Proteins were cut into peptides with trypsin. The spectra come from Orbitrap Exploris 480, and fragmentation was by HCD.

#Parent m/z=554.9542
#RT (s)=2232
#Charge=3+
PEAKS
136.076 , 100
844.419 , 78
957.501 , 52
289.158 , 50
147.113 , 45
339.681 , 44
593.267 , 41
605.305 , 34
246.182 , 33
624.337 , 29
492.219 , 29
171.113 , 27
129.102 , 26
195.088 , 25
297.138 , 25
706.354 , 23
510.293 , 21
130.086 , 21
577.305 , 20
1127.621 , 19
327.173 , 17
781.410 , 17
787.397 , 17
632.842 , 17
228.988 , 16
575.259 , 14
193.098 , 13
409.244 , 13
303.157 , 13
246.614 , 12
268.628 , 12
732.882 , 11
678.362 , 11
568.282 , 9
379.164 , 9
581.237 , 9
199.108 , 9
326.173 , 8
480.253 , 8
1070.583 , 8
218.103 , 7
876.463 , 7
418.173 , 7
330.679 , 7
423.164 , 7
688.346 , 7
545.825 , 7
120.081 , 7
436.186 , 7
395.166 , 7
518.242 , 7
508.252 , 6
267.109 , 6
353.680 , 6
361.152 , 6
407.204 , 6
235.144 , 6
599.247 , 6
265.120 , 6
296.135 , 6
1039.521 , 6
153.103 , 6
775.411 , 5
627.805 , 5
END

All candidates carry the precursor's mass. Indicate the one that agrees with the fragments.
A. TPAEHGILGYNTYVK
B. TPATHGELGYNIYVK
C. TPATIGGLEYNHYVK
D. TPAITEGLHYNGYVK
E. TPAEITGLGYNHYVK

TPAEHGILGYNTYVK, choice A.

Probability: 0.99
What each peak is: 129.102 y1-H2O, 130.086 y1-NH3, 136.076 immonium Y, 147.113 y1, 171.113 a2, 195.088 HG internal, 199.108 b2, 246.182 y2, 265.120 TY internal, 267.109 EH internal, 268.628 b5++, 297.138 b6++, 353.680 b7++, 361.152 YNT-H2O internal, 379.164 YNT internal, 395.166 AEHG internal, 409.244 y3, 436.186 GYNT internal, 492.219 PAEHG internal, 510.293 y4, 518.242 b5-H2O, 568.282 b11-H2O++, 575.259 b6-H2O, 593.267 b6, 605.305 PAEHGI internal, 624.337 y5, 627.805 b12++, 632.842 y11++, 678.362 a7, 688.346 b7-H2O, 706.354 b7, 732.882 y13++, 781.410 y14++, 787.397 y6, 844.419 y7, 876.463 b9, 957.501 y8, 1039.521 b10, 1070.583 y9, 1127.621 y10